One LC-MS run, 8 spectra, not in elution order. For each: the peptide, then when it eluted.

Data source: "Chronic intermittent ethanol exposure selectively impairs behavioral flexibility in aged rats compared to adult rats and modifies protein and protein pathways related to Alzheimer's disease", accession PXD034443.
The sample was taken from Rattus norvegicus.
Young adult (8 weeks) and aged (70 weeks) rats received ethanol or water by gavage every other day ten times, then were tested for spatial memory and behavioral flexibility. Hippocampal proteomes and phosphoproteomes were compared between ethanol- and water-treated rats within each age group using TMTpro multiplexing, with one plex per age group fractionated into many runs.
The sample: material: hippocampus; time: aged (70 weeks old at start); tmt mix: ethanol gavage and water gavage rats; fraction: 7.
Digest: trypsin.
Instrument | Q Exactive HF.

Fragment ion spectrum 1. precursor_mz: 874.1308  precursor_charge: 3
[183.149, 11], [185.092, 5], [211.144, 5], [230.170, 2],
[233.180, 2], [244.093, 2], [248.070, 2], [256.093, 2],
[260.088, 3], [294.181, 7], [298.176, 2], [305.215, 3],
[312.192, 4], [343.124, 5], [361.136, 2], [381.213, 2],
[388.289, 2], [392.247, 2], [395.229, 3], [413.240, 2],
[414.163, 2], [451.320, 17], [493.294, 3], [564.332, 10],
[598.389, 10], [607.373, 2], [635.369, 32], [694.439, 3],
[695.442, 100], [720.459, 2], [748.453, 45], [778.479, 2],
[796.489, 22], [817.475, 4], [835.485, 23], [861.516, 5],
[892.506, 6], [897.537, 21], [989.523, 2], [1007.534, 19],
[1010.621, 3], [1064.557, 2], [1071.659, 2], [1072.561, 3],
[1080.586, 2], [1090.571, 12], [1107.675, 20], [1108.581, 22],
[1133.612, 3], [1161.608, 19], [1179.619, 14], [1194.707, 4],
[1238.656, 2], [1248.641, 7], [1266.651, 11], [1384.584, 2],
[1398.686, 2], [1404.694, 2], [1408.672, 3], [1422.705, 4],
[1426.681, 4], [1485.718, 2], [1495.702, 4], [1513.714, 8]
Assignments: int. PI-CO 183.149, int. SP 185.092, int. PI 211.144, int. SC(+57.02) 248.070, int. SGD 260.088, int. PIT-H2O 294.181, int. SPI 298.176, whole tag 305.215, int. PIT 312.192, int. SGDT 361.136, b1 392.247, int. PITT 413.240, y1 451.320, b2 493.294, b3 564.332, y2 598.389, a4 607.373, b4 635.369, y3 695.442, a5 720.459, b5 748.453, y4-H2O 778.479, y4 796.489, b6-H2O 817.475, b6 835.485, b7 892.506, y5 897.537, b8-H2O 989.523, b8 1007.534, y6 1010.621, y18++ 1064.557, a9 1080.586, b9-H2O 1090.571, y7 1107.675, b9 1108.581, b10-H2O 1161.608, b10 1179.619, y8 1194.707, a11 1238.656, b11-H2O 1248.641, b11 1266.651, a12 1398.686, b12-H2O 1408.672, b12 1426.681, a13 1485.718, b13-H2O 1495.702, b13 1513.714
Peptide call: (+304.21)-STAALSGDTASC(+57.02)SPITTPFK(+304.21)
Assignment confidence: high
Recorded at 74.0 min

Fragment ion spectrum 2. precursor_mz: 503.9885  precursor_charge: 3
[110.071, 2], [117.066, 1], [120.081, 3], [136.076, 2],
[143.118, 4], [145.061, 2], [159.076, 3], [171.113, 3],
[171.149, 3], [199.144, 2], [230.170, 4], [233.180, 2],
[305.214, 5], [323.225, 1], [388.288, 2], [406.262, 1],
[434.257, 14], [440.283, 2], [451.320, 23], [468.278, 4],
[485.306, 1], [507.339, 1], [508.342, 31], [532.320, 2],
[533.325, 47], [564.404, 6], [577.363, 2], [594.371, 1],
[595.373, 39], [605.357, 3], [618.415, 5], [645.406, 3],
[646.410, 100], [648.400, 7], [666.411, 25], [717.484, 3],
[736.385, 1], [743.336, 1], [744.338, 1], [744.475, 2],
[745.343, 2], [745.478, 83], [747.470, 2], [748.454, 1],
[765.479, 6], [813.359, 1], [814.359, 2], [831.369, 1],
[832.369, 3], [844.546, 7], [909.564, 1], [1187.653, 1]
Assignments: int. SG-CO 117.066, int. VA-CO 143.118, int. SG 145.061, int. AS 159.076, int. VA 171.113, int. VV-CO 171.149, int. VV 199.144, whole tag 305.214, a1 406.262, b1 434.257, y1 451.320, y2 508.342, b2 533.325, y3-H2O 577.363, y3 595.373, a3 618.415, b3 646.410, y4-H2O 648.400, y4 666.411, a4 717.484, b4 745.478, y5-H2O 747.470, y5-NH3 748.454, y5 765.479, b5 844.546
Peptide call: (+304.21)-EVIVVASGK(+304.21)
Assignment confidence: high
Recorded at 59.9 min

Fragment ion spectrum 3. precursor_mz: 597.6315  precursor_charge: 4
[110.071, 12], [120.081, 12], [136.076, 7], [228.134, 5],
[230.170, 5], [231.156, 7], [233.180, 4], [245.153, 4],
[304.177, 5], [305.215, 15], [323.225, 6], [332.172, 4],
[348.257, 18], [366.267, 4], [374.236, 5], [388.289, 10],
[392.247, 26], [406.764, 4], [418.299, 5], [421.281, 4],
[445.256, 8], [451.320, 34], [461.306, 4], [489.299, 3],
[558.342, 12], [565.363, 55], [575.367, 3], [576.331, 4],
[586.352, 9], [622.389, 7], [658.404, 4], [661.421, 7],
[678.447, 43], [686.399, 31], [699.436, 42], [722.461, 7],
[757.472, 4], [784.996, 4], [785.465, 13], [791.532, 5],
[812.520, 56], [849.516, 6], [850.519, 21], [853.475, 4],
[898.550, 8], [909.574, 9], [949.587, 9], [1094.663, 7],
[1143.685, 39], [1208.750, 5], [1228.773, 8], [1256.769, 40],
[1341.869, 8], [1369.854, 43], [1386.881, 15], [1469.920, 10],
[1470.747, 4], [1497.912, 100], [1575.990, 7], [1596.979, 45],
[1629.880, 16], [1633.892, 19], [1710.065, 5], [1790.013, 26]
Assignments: Imm-H 110.071, int. QV 228.134, whole tag 305.215, int. PPH 332.172, b1 392.247, int. PPIL 421.281, int. LPPH 445.256, y1 451.320, b2 489.299, int. PPHLL 558.342, y2 565.363, b3 586.352, y3-NH3 661.421, y3 678.447, int. PPHLLQ 686.399, b4 699.436, y4 791.532, b5 812.520, b6 909.574, b8 1143.685, a9 1228.773, b9 1256.769, b10 1369.854, a11 1469.920, b11 1497.912, y11 1575.990, b12 1596.979, b13 1710.065
Peptide call: (+304.21)-SPPILPPHLLQVILNK(+304.21)
Assignment confidence: high
Recorded at 96.1 min

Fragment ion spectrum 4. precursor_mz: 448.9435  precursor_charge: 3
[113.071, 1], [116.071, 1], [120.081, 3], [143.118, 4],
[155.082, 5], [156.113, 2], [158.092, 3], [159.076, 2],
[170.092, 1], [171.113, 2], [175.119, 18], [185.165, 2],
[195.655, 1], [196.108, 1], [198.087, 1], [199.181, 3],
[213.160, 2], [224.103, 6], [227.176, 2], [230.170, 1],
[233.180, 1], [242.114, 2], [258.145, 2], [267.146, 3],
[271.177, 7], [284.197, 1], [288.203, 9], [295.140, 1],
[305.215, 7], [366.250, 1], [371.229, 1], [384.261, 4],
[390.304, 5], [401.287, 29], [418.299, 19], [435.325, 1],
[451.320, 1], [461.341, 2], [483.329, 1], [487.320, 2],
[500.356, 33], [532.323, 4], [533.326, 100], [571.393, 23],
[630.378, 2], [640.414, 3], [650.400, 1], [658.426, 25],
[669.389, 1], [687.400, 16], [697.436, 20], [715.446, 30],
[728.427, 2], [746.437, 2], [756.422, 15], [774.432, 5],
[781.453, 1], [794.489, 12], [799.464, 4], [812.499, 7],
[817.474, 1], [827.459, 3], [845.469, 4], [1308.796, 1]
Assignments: int. AV-CO 143.118, int. PG 155.082, y1-NH3 158.092, int. SA 159.076, int. AV 171.113, y1 175.119, int. VL-CO 185.165, int. LL-CO 199.181, int. VL 213.160, int. PGS-H2O 224.103, int. LL 227.176, int. PGS 242.114, int. SAV 258.145, y2-NH3 271.177, int. AVL 284.197, y2 288.203, whole tag 305.215, int. SAVL 371.229, y3-NH3 384.261, a1 390.304, y3 401.287, b1 418.299, y4-NH3 483.329, y4 500.356, b2 533.326, y5 571.393, b3 630.378, y6-H2O 640.414, y6 658.426, b4-H2O 669.389, b4 687.400, y7-H2O 697.436, y7 715.446, a5 746.437, b5-H2O 756.422, b5 774.432, y8-H2O 794.489, y8 812.499, a6 817.474, b6-H2O 827.459, b6 845.469
Peptide call: (+304.21)-LDPGSAVLLR
Assignment confidence: high
Recorded at 71.7 min

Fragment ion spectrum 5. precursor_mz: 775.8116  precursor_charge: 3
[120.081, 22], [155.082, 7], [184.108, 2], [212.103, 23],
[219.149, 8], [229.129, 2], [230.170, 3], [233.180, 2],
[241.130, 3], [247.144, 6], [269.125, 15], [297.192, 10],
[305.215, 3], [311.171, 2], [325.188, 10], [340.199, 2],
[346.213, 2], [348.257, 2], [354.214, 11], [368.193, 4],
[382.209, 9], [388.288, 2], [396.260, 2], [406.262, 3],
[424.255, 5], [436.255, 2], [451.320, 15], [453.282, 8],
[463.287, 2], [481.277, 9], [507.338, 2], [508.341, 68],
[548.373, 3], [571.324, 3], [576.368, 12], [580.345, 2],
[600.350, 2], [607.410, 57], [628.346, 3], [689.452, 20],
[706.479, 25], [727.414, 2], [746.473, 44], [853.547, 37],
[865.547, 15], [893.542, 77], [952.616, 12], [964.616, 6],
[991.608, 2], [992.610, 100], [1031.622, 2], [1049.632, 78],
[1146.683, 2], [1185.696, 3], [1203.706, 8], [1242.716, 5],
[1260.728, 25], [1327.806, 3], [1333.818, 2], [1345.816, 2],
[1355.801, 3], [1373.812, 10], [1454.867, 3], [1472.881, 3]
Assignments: Imm-F 120.081, int. GP 155.082, int. GPG 212.103, int. FV-CO 219.149, int. FV 247.144, int. GPGG 269.125, whole tag 305.215, int. VGPG 311.171, int. PGGL 325.188, int. VFV 346.213, b1 406.262, int. PGGLV 424.255, y1 451.320, b2 463.287, y2 508.341, a3 548.373, int. PGGLVF 571.324, b3 576.368, y3 607.410, b4 689.452, y4 706.479, b5 746.473, y5 853.547, a6 865.547, b6 893.542, y6 952.616, a7 964.616, b7 992.610, b8-H2O 1031.622, b8 1049.632, b9 1146.683, b10-H2O 1185.696, b10 1203.706, b11-H2O 1242.716, b11 1260.728, y11 1333.818, a12 1345.816, b12-H2O 1355.801, b12 1373.812, b13-H2O 1454.867, b13 1472.881
Peptide call: (+304.21)-TGLLGFVGPGGLVFVVGK(+304.21)
Assignment confidence: high
Recorded at 104.3 min

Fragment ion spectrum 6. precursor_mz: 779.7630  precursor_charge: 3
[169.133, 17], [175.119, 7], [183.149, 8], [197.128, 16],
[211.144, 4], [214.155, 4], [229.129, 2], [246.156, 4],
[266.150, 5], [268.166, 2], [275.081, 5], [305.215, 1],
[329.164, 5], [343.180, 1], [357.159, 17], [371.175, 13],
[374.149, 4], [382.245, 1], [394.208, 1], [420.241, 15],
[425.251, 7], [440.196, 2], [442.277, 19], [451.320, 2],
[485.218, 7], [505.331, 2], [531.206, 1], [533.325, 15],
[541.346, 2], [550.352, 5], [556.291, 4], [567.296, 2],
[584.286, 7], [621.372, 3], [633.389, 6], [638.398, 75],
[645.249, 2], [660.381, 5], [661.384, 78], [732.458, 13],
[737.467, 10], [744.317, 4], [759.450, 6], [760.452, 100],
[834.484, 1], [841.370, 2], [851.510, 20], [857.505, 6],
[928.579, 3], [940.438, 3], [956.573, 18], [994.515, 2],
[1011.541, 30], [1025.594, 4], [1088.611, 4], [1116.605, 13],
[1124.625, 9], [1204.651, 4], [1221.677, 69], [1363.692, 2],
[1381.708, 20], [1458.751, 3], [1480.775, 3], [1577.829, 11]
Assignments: int. VP-CO 169.133, y1 175.119, int. PL-CO 183.149, int. VP 197.128, int. PL 211.144, y2-NH3 229.129, y2 246.156, int. PVA 268.166, int. C(+57.02)N 275.081, whole tag 305.215, int. PVC(+57.02) 357.159, int. C(+57.02)PL 371.175, int. C(+57.02)NV 374.149, b1 420.241, y4-NH3 425.251, y4 442.277, int. PLC(+57.02)N 485.218, a2 505.331, int. C(+57.02)PLC(+57.02) 531.206, b2 533.325, y5 541.346, int. PVC(+57.02)PL 567.296, int. PLC(+57.02)NV 584.286, y6-NH3 621.372, a3 633.389, y6 638.398, b3 661.384, a4 732.458, y7 737.467, b4 760.452, y8-NH3 834.484, y8 851.510, b5 857.505, a6 928.579, b6 956.573, y9-NH3 994.515, y9 1011.541, a7 1088.611, b7 1116.605, y10 1124.625, y11-NH3 1204.651, y11 1221.677, y12 1381.708, y13 1480.775, y14 1577.829
Peptide call: (+304.21)-DIQVPVC(+57.02)PLC(+57.02)NVPVPVAR
Assignment confidence: high
Recorded at 88.2 min

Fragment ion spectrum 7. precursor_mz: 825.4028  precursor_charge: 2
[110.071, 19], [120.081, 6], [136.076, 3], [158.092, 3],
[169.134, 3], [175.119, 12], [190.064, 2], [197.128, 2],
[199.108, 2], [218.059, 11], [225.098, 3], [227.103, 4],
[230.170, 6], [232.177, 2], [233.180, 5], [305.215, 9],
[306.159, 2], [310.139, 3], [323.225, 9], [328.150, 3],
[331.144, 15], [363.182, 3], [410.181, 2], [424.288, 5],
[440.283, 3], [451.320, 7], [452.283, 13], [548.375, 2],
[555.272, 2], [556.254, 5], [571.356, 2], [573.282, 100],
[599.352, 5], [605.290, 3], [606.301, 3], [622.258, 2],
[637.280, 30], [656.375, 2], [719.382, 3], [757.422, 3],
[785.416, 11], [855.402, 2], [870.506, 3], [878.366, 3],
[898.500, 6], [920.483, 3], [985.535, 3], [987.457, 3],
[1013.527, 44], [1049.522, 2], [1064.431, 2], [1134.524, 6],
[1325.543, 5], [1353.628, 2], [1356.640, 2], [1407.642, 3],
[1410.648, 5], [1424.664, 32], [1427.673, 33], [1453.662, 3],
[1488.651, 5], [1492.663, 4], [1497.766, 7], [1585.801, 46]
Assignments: Imm-F 120.081, y1-NH3 158.092, y1 175.119, whole tag 305.215, y2 306.159, y5-H2O++ 310.139, a1 424.288, b1 452.283, a2 571.356, y5-CH4SO 573.282, b2 599.352, y5 637.280, b3 656.375, a4 757.422, b4 785.416, a5 870.506, b5 898.500, a6 985.535, y9-CH4SO 987.457, b6 1013.527, y10-CH4SO 1134.524
Peptide call: (+304.21)-FFGEIDPSM(+15.99)MR
Assignment confidence: fairly high
Not ruled out: (+304.21)-FFGEIDPSMM(+15.99)R, very low
These differ only in where the modification sits.
Recorded at 79.7 min

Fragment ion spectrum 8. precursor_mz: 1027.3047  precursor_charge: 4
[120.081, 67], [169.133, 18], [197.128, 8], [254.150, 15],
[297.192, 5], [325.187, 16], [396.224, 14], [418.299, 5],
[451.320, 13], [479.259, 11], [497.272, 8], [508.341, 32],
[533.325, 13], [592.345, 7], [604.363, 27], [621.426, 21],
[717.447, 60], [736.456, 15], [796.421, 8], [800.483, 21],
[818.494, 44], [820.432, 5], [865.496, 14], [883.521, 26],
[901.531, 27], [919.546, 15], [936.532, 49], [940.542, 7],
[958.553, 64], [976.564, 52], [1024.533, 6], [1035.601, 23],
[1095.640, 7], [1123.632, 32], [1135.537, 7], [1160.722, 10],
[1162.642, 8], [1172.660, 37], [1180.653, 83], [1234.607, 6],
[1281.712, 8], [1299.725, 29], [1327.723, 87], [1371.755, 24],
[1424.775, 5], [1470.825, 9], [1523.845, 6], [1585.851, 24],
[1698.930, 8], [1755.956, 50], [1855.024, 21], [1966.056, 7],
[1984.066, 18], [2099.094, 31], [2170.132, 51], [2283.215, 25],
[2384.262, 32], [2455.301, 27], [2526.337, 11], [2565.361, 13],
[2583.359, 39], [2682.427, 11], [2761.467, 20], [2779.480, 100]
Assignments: Imm-F 120.081, int. PV-CO 169.133, int. PV 197.128, int. PVG 254.150, int. PVGA 325.187, int. PVGAA 396.224, b1 418.299, y1 451.320, int. PVGAAT 497.272, y2 508.341, b2 533.325, b3 604.363, y3 621.426, b4 717.447, y4 736.456, b5-H2O 800.483, b5 818.494, y5 865.496, b6-H2O 901.531, b6 919.546, y6 936.532, b7-H2O 958.553, b7 976.564, y7 1035.601, a8 1095.640, b8 1123.632, b9-H2O 1162.642, y8 1172.660, b9 1180.653, a10 1299.725, b10 1327.723, y10 1371.755, b11 1424.775, y11 1470.825, b12 1523.845, y12 1585.851, y13 1698.930, y14 1755.956, y15 1855.024, y16-H2O 1966.056, y16 1984.066, y17 2099.094, y18 2170.132, y19 2283.215, y20 2384.262, y21 2455.301, y22 2526.337, y23-H2O 2565.361, y23 2583.359, y24 2682.427, y25-H2O 2761.467, y25 2779.480
Peptide call: (+304.21)-LDALTTGFGFPVGAATLADEVGIDVAQHVAEDLGK(+304.21)
Assignment confidence: high
Recorded at 106.9 min